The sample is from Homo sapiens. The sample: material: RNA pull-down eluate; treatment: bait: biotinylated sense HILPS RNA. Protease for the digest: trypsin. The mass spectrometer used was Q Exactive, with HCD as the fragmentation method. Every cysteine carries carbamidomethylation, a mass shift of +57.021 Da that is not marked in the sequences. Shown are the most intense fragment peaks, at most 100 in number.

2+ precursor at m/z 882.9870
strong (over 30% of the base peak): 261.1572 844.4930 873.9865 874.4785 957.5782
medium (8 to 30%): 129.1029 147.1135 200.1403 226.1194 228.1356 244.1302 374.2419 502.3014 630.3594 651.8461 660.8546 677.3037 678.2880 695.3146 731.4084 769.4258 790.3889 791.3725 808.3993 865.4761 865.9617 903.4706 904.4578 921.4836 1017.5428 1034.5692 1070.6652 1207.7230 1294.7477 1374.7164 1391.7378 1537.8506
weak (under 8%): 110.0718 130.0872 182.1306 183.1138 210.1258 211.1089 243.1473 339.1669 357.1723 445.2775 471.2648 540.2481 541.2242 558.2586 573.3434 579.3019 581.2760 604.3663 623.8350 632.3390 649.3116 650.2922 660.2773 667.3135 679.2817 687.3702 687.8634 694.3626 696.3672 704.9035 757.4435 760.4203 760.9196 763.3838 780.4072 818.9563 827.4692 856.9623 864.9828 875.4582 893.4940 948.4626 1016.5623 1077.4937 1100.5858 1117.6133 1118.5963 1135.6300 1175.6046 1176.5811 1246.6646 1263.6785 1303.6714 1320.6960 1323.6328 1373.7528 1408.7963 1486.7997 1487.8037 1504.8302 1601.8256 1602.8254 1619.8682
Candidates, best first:
  QVENSHLILTGAGALNK, 99%
PTMs: none
Formula: C76H129N23O25
Precursor mass error: +3.7 ppm
Cleavages seen: 16 of 16
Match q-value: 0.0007
Protein match: Acetyl-CoA carboxylase 1 (ACACA, Q13085)
Location: 1840-1856
Protein's organism: Homo sapiens
Precursor neutral mass: 1763.959 Da
Peptide ends: one end was not made by the enzyme
Peaks accounted for: 147.1135 is y1, 261.1572 is y2, 374.2419 is y3, 445.2775 is y4, 502.3014 is y5, 573.3434 is y6, 630.3594 is y7, 731.4084 is y8, 844.4930 is y9, 957.5782 is y10, 1070.6652 is y11, 1207.7230 is y12, 604.3663 is y12++, 1294.7477 is y13, 1408.7963 is y14, 704.9035 is y14++, 1537.8506 is y15, 769.4258 is y15++, 818.9563 is y16++, 228.1356 is b2, 558.2586 is b5, 695.3146 is b6, 808.3993 is b7, 921.4836 is b8, 1034.5692 is b9, 1263.6785 is b12, 632.3390 is b12++, 1320.6960 is b13, 660.8546 is b13++, 1391.7378 is b14, 696.3672 is b14++, 1504.8302 is b15, 129.1029 is y1-H2O, 130.0872 is y1-NH3, 243.1473 is y2-H2O, 244.1302 is y2-NH3, 827.4692 is y9-NH3, 760.4203 is y15-H2O++, 760.9196 is y15-NH3++, 1619.8682 is y16-NH3, 210.1258 is b2-H2O, 211.1089 is b2-NH3, 339.1669 is b3-H2O, 540.2481 is b5-H2O, 541.2242 is b5-NH3, 677.3037 is b6-H2O, 678.2880 is b6-NH3, 790.3889 is b7-H2O, 791.3725 is b7-NH3, 903.4706 is b8-H2O, 904.4578 is b8-NH3, 1016.5623 is b9-H2O, 1017.5428 is b9-NH3, 1117.6133 is b10-H2O, 1118.5963 is b10-NH3, 1175.6046 is b11-NH3, 623.8350 is b12-NH3++, 1303.6714 is b13-NH3, 651.8461 is b13-H2O++, 1374.7164 is b14-NH3, 687.3702 is b14-H2O++, 687.8634 is b14-NH3++, 1486.7997 is b15-H2O, 1487.8037 is b15-NH3, 1601.8256 is b16-NH3, 200.1403 is a2, 780.4072 is a7, 893.4940 is a8, 873.9865 is precursor-H2O++, 874.4785 is precursor-NH3++, 110.0718 is H immonium, 1602.8254 is b16-NH3 isotope